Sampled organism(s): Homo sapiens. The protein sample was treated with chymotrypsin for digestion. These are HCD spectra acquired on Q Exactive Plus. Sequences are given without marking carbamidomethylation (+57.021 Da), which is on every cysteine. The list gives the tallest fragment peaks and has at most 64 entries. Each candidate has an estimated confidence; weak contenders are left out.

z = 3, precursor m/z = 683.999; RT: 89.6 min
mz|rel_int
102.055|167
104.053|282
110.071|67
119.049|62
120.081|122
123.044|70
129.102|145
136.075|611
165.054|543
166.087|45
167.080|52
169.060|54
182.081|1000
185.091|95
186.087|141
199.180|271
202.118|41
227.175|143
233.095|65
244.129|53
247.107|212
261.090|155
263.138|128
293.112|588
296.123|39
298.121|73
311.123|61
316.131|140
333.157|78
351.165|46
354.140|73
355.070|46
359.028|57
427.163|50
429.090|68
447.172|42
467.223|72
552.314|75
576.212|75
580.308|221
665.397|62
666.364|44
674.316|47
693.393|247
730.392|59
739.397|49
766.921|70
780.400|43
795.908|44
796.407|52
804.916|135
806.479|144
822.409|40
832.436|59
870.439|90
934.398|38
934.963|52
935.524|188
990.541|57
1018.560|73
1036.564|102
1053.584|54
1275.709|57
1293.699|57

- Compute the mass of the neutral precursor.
  2048.975 Da, found by subtracting 1.00728 from the m/z and multiplying the difference by 3.

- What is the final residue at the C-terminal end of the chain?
  Tyrosine, symbol Y.

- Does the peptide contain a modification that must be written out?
  None to report.

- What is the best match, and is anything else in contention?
  ILTDHILETKEPSMMEY, probability 99%

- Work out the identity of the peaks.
  102.06,imm E
104.05,imm M
110.07,imm H
136.08,imm Y
167.08,PS-H2O internal
182.08,y1
185.09,PS internal
199.18,a2
227.18,b2
233.10,ME-CO internal
261.09,ME internal
293.11,y2-H2O
298.12,PSM-H2O internal
311.12,y2
316.13,PSM internal
354.14,TDH internal
447.17,PSMM internal
467.22,LTDH internal
552.31,a5
576.21,PSMME internal
580.31,b5
665.40,a6
693.39,b6
730.39,b13-H2O^2
739.40,b13^2
795.91,b14-H2O^2
796.41,b14-NH3^2
804.92,b14^2
806.48,b7
870.44,b15^2
934.96,b16^2
935.52,b8
1018.56,b9-H2O
1036.56,b9
1293.70,b11

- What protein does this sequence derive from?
  Cytoplasmic FMR1-interacting protein 2 (CYFIP2, Q96F07), residues 671 to 687.

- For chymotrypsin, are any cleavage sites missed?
  Yes, 2; the enzyme did not cut after L2 and L7.